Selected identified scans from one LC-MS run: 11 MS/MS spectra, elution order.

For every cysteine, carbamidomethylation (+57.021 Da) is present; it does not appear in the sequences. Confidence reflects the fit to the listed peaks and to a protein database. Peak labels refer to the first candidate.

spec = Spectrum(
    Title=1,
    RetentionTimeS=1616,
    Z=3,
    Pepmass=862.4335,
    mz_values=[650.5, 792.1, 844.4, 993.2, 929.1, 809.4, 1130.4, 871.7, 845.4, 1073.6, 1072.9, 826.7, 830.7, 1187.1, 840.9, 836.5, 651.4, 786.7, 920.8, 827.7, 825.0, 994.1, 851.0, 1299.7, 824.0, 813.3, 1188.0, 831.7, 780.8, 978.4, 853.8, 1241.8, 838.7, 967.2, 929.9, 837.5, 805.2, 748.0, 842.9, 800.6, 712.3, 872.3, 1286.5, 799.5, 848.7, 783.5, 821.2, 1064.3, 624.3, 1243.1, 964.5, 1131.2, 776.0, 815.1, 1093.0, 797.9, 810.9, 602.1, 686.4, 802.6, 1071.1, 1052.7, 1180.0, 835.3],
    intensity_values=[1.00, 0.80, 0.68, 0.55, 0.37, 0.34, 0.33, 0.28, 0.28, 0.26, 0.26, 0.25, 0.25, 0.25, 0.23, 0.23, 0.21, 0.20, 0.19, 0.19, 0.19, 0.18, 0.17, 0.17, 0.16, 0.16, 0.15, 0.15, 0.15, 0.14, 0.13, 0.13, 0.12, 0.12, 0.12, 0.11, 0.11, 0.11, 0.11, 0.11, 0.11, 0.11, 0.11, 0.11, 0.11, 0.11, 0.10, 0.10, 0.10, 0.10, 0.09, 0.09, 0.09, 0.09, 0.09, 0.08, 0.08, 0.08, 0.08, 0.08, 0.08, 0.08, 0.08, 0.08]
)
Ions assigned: y11 (1299.7), y11(2+) (650.5), y15(2+) (842.9), y16(2+) (871.7), y17(2+) (929.1), y18(2+) (964.5), y19(2+) (993.2), y20(2+) (1072.9), y21(2+) (1130.4), y22(2+) (1187.1), y22(3+) (792.1), b8 (844.4), b13 (1286.5), b7-NH3 (712.3), b8 13C (845.4)
Possible peptides:
* LVNNCGADGGQTVPHLHYHLLGGR 0.99
Mass error: +2.7 ppm
Intensity explained: 44%

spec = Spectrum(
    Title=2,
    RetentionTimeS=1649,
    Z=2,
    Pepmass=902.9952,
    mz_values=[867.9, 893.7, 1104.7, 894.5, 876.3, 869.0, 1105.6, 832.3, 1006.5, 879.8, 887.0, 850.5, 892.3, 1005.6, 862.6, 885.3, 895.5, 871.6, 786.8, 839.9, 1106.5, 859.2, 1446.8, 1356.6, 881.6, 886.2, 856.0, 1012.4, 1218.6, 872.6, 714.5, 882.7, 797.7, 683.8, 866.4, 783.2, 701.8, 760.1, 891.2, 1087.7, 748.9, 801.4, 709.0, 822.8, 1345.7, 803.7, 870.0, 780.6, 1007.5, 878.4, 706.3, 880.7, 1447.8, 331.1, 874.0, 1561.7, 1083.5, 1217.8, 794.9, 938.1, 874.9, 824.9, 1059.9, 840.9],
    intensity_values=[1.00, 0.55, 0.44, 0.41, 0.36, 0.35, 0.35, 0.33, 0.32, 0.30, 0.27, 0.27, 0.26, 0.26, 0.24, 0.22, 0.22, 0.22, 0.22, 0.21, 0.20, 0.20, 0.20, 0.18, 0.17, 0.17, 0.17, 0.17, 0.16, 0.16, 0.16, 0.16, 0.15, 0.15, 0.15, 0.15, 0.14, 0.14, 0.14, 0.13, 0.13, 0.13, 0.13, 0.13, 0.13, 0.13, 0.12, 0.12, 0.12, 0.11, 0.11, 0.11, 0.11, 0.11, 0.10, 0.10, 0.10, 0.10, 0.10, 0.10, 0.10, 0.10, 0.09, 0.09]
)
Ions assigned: y9 (892.3), y10 (1005.6), y11 (1104.7), y12 (1217.8), y13 (1345.7), y14 (1446.8), b15 (1561.7), y11-NH3 (1087.7), y3 or a3 (331.1), parent-H2O(2+) (893.7), y11 13C (1105.6), y14 13C (1447.8)
Possible peptides:
* KTETQIVINGAAFTSPK 0.99
Mass error: +1.5 ppm
Intensity explained: 22%

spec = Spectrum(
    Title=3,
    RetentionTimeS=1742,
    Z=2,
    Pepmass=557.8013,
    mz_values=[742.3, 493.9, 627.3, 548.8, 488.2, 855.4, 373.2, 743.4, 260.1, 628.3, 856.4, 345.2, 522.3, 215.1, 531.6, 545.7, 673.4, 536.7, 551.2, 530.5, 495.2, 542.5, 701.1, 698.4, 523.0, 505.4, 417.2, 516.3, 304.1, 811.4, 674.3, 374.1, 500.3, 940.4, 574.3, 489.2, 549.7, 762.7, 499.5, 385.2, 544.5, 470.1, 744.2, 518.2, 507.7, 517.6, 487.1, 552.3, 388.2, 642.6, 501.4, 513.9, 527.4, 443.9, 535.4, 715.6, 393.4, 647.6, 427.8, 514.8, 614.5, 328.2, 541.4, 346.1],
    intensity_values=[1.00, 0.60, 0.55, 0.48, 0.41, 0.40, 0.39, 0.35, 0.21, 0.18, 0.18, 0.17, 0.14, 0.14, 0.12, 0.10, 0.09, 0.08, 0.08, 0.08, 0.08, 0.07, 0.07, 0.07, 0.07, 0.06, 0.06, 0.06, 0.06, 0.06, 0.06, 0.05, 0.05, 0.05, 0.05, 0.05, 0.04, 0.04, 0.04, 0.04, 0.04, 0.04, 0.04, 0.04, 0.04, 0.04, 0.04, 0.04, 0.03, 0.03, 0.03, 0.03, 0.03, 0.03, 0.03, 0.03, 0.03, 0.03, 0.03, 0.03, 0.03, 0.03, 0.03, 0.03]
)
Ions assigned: y2 (304.1), y3 (417.2), y5 (627.3), y6 (742.3), y7 (855.4), y8(2+) (493.9), b3 (260.1), b4 (373.2), b5 (488.2), b7 (698.4), b8 (811.4), b9 (940.4), b5-H2O (470.1), a4 (345.2), parent-H2O(2+) (548.8), b4 13C (374.1), b5 13C (489.2), y5 13C (628.3), y6 13C (743.4), y7 13C (856.4)
Possible peptides:
* GAMIDPIIER 0.99
Mass error: +2.5 ppm
Intensity explained: 70%

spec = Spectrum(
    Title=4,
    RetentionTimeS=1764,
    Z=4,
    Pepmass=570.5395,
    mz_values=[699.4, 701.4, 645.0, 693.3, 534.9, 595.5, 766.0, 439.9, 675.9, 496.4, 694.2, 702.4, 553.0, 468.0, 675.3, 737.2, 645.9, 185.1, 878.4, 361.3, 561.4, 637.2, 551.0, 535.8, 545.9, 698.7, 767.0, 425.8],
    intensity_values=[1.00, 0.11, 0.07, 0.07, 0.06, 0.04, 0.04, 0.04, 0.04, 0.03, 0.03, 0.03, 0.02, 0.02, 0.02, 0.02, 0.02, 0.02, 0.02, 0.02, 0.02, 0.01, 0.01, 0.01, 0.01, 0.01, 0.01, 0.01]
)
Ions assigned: y10(2+) (595.5), y11(2+) (645.0), y12(2+) (701.4), y12(3+) (468.0), y13(2+) (766.0), y18(3+) (699.4), b8(2+) (439.9), b9(2+) (496.4)
Possible peptides:
* ALADHQLEIVNYVHDEDVAK 0.90
Mass error: +2.6 ppm
Intensity explained: 75%

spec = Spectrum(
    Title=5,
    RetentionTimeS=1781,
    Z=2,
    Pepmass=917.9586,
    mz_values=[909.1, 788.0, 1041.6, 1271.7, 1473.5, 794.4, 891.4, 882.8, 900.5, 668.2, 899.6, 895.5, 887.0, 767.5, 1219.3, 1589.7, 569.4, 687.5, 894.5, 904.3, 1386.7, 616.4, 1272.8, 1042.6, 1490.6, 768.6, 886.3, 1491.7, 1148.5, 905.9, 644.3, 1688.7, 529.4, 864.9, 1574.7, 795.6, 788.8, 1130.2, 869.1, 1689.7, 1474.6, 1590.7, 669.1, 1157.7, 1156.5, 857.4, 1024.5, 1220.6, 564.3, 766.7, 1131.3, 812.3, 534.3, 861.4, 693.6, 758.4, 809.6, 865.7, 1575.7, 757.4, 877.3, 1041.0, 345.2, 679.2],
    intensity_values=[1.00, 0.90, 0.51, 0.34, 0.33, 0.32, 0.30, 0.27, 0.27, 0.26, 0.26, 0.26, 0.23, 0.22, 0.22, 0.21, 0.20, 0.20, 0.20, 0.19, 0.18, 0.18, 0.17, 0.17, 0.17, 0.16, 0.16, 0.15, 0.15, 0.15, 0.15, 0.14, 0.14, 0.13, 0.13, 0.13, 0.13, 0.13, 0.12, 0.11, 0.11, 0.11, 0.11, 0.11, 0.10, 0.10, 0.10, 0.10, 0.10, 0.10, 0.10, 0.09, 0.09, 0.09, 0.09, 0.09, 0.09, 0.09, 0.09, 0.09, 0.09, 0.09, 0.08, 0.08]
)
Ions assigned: y3 (345.2), y5 (529.4), y6 (616.4), y7 (687.5), y10 (1041.6), y11 (1156.5), y12 (1271.7), y13 (1386.7), y14 (1473.5), y15 (1574.7), y15(2+) (788.0), y16(2+) (861.4), b5 (564.3), b6 (679.2), b7 (794.4), b10 (1148.5), b11 (1219.3), b14 (1490.6), b15 (1589.7), b16 (1688.7), y9-H2O (895.5), y10-NH3 (1024.5), b8-H2O (904.3), parent-H2O(2+) (909.1), b7 13C (795.6), y10 13C (1042.6), y12 13C (1272.8), y14 13C (1474.6), b14 13C (1491.7), y15 13C (1575.7), b15 13C (1590.7), b16 13C (1689.7)
Possible peptides:
* IFTSDDDQPEASALVVK 0.98
Mass error: +1.6 ppm
Intensity explained: 60%

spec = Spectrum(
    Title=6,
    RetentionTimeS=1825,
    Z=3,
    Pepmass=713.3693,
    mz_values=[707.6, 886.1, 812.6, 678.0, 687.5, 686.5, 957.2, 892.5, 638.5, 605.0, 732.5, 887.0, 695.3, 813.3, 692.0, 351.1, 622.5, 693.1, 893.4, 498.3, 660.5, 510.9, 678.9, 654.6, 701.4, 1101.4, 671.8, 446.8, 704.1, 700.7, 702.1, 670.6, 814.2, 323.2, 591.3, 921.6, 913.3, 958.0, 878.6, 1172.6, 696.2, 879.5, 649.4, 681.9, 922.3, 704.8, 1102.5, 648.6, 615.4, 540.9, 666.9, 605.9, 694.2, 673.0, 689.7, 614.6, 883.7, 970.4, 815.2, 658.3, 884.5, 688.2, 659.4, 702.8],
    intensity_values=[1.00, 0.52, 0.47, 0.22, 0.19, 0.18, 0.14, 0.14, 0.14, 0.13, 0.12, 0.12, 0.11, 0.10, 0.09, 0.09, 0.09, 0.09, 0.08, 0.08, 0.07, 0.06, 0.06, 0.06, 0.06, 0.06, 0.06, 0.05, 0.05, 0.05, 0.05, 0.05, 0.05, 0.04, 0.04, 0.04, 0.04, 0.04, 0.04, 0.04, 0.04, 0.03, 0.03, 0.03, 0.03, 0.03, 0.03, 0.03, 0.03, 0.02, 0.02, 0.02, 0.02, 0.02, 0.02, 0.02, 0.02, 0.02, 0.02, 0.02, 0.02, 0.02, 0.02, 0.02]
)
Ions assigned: y8 (892.5), y11(2+) (605.0), y12(2+) (654.6), y13(2+) (704.1), y15(2+) (812.6), y16(2+) (886.1), y17(2+) (921.6), y18(2+) (957.2), y18(3+) (638.5), b4-NH3 (351.1), b5-NH3 (498.3), b6-NH3 (658.3), b8-H2O (813.3), y13-H2O(2+) or y13-NH3(2+) (695.3), y14(2+) or b7 (732.5), parent-H2O(3+) (707.6), b8-H2O 13C (814.2), y8 13C (893.4)
Possible peptides:
* QPAAFCGVVGMKPTYGLVSR 0.99
Mass error: +2.3 ppm
Intensity explained: 59%

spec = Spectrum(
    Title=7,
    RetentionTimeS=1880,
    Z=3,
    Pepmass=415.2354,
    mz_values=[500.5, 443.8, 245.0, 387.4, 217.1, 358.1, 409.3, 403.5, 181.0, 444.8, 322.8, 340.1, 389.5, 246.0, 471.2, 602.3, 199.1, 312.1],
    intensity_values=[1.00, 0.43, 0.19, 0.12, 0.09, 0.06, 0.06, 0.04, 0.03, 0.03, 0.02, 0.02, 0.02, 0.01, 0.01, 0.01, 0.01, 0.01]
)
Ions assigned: y5(2+) (322.8), y6(2+) (387.4), y7(2+) (443.8), y8(2+) (500.5), b2 (245.0), b3 (358.1), a2 (217.1), parent-H2O(3+) (409.3)
Possible peptides:
* DELLEELVKR 0.90
Mass error: +1.9 ppm
Intensity explained: 91%

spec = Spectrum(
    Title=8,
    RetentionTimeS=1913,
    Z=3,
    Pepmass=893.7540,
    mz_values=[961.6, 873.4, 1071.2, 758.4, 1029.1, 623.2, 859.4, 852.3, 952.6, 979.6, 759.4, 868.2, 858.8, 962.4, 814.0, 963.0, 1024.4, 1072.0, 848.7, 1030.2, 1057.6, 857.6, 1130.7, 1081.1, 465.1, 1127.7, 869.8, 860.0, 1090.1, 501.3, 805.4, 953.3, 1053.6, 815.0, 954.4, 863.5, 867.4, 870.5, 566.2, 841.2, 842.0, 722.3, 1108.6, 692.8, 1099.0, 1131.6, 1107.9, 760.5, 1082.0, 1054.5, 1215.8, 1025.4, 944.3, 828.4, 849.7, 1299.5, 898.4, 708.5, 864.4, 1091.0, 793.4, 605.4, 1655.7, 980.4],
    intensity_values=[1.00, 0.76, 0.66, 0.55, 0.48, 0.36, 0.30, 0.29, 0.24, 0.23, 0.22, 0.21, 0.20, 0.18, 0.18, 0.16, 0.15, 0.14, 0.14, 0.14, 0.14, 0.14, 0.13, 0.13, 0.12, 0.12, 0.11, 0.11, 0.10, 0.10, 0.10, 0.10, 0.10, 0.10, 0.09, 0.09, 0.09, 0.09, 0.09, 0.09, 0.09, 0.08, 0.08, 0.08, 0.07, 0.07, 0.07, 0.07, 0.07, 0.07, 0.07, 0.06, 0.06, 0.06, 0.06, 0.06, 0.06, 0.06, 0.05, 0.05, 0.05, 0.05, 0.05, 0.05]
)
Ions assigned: y4 (465.1), y5 (566.2), y6 (623.2), y7 (722.3), y8 (793.4), y10 (1024.4), y17(2+) (814.0), y18(2+) (863.5), y20(2+) (961.6), y23(2+) (1090.1), b5 (501.3), b8 (758.4), b11 (1053.6), b15(2+) (692.8), b18 (1655.7), b18(2+) (828.4), b21(2+) (979.6), b22(2+) (1029.1), b23(2+) (1057.6), b24(2+) (1107.9), y6-H2O (605.4), y20-H2O(2+) (952.6), y23-H2O(2+) (1081.1), y24-H2O(2+) (1130.7), b24-H2O(2+) (1099.0), b25-H2O(2+) (1127.7), b8 13C (759.4), y10 13C (1025.4), b11 13C (1054.5)
Possible peptides:
* ACGLVSGIPVVCGGGDGVCAAVGTGCTK 0.90
Mass error: +4.4 ppm
Intensity explained: 50%

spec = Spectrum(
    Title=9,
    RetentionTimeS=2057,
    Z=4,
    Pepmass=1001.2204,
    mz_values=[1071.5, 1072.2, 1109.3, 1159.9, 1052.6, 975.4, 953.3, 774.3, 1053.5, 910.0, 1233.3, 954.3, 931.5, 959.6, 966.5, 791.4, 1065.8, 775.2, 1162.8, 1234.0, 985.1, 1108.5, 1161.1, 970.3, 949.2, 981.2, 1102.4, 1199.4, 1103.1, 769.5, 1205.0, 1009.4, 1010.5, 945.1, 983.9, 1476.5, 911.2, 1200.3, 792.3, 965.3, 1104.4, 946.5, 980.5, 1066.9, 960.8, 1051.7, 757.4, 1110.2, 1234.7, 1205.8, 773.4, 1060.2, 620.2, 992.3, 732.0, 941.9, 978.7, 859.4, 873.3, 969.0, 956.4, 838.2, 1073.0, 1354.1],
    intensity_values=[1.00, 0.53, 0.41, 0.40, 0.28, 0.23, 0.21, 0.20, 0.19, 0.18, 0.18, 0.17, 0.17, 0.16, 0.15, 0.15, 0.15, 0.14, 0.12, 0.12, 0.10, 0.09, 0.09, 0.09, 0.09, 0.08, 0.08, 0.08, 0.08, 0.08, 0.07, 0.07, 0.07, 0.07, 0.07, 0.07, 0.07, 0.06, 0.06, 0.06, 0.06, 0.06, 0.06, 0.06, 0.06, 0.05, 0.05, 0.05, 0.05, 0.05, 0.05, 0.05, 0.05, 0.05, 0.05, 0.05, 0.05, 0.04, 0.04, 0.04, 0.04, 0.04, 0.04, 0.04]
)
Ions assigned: y9 (1108.5), y15(2+) (910.0), y18(2+) (1052.6), y20(2+) (1159.9), y21(2+) (1233.3), y23(2+) (1354.1), y27(3+) (1071.5), y28(3+) (1109.3), b7 (791.4), b9 (1051.7), b7-NH3 (774.3), b7 13C (792.3)
Possible peptides:
* FGNAQCLPYEDNQFDVVVSTSTFHHYPYPDNVLK 0.90
Mass error: +4.0 ppm
Intensity explained: 39%

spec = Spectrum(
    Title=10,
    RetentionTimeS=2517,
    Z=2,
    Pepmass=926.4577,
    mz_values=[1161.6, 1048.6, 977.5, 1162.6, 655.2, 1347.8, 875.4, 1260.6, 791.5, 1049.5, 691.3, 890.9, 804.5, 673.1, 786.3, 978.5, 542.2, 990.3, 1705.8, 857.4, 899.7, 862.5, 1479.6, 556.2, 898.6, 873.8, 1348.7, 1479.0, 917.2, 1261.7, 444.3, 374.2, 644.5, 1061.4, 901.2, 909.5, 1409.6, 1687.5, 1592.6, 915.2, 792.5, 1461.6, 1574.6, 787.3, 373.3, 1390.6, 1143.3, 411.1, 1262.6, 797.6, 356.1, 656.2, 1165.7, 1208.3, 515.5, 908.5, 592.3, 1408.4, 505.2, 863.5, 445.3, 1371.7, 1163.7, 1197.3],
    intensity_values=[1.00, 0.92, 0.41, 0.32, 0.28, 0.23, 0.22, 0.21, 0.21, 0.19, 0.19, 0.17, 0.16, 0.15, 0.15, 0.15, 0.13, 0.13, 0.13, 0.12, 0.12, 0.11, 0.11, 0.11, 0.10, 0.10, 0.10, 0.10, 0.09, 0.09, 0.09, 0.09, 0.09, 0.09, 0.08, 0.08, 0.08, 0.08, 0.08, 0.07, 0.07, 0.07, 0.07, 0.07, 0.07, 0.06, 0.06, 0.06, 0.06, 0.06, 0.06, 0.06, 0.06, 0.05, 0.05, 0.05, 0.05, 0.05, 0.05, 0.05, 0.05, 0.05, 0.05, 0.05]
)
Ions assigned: y3 (373.3), y4 (444.3), y5 (515.5), y6 (644.5), y7 (791.5), y8 (862.5), y9 (977.5), y10 (1048.6), y11 (1161.6), y12 (1260.6), y13 (1347.8), y15(2+) (797.6), b3 (374.2), b4 (505.2), b5 (592.3), b6 (691.3), b7 (804.5), b8 (875.4), b9 (990.3), b10 (1061.4), b14 (1479.6), b15 (1592.6), b16 (1705.8), b3-H2O (356.1), b6-H2O (673.1), b7-H2O (786.3), b8-H2O (857.4), b13-H2O (1390.6), b14-H2O (1461.6), b15-H2O (1574.6), y7 13C (792.5), y8 13C (863.5), y9 13C (978.5), y10 13C (1049.5), y11 13C (1162.6), y12 13C (1261.7), y13 13C (1348.7)
Possible peptides:
* EEDMSVIADAFEAALIK 0.99
Mass error: +2.0 ppm
Intensity explained: 74%

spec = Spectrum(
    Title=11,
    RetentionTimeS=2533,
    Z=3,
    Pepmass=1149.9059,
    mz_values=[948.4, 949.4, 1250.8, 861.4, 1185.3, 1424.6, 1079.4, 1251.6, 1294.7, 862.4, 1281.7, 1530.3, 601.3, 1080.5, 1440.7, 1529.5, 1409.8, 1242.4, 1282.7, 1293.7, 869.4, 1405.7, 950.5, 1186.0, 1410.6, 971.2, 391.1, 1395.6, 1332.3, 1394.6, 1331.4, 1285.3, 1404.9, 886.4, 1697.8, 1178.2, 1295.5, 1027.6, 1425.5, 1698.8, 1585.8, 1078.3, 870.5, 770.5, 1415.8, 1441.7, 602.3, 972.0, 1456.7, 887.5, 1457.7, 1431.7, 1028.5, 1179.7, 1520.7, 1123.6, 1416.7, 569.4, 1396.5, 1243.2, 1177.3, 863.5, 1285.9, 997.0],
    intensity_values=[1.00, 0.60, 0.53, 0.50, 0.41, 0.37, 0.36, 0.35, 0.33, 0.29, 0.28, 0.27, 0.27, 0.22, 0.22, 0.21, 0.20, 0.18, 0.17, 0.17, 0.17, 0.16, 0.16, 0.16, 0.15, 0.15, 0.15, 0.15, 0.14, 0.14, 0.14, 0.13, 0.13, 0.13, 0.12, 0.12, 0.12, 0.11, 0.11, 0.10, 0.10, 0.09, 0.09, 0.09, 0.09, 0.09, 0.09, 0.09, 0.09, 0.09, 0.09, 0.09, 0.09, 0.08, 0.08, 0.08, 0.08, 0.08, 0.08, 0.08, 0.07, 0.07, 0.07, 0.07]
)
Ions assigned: y3 (391.1), y5 (601.3), y7 (861.4), y8 (948.4), y9 (1079.4), y12 (1394.6), y23(2+) (1281.7), y24(2+) (1331.4), y25(2+) (1404.9), b5 (569.4), b8 (886.4), b13 (1456.7), b15 (1697.8), b18(2+) (971.2), b19(2+) (1027.6), b20(2+) (1078.3), b22(2+) (1185.3), b23(2+) (1250.8), b26(2+) (1424.6), b28(2+) (1529.5), y25-H2O(2+) (1395.6), b7-NH3 (770.5), b8-NH3 (869.4), b24-H2O(2+) (1285.3), y5 13C (602.3), y7 13C (862.4), b8-NH3 13C (870.5), b8 13C (887.5), y8 13C (949.4), y9 13C (1080.5), b13 13C (1457.7), b15 13C (1698.8)
Possible peptides:
* LDNLIAFVDNNNLQIDGAITDVMSPYPIDEK 0.90
Mass error: +1.3 ppm
Intensity explained: 63%

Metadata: The sample was taken from Eubacterium limosum. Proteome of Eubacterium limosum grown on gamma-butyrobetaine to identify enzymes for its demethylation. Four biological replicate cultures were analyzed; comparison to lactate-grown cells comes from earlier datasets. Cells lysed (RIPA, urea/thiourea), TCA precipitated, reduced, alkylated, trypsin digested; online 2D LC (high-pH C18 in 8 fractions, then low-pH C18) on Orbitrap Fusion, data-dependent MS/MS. Conditions of this sample: strain: ATCC 8486; genome: CP019962.1; material: cells; treatment: gamma-butyrobetaine as growth substrate; dose: 50 mM; medium: defined anaerobic low salt medium. The proteins underwent trypsin digestion. Recorded on Orbitrap Fusion. The fragment scans are low resolution (about ±0.5 m/z).